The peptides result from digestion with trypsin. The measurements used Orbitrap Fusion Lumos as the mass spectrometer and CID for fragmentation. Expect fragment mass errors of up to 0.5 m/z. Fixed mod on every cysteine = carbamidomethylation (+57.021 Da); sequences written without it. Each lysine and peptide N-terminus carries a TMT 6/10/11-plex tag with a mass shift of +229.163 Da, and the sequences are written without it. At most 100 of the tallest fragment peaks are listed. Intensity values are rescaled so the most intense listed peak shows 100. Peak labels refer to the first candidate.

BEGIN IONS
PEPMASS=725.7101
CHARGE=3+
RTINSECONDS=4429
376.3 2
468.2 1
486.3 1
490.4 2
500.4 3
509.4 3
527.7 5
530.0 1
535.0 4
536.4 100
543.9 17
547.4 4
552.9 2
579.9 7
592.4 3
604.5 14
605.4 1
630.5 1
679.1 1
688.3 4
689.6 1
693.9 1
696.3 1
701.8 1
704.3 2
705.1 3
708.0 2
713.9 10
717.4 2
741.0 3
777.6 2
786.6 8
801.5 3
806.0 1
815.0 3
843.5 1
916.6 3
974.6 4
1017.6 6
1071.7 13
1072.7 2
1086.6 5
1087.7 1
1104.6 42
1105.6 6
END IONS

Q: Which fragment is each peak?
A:
y3 547.4
y4 604.5
y7 974.6
y8 1071.7
y8^2+ 536.4
y9^2+ 579.9
b5 801.5
b6 916.6
b7 1017.6
b8 1104.6
b12^2+ 786.6
b13^2+ 815.0
b8-18 1086.6
b8-18^2+ 543.9
b9-18^2+ 592.4
y4 M+1 605.4
y8 M+1 1072.7
b8-18 M+1 1087.7
b8 M+1 1105.6

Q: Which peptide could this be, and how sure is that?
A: ENSQLDTSPPCLGGNK - 99%

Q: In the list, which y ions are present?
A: y3, y4, y7, y8 and y9.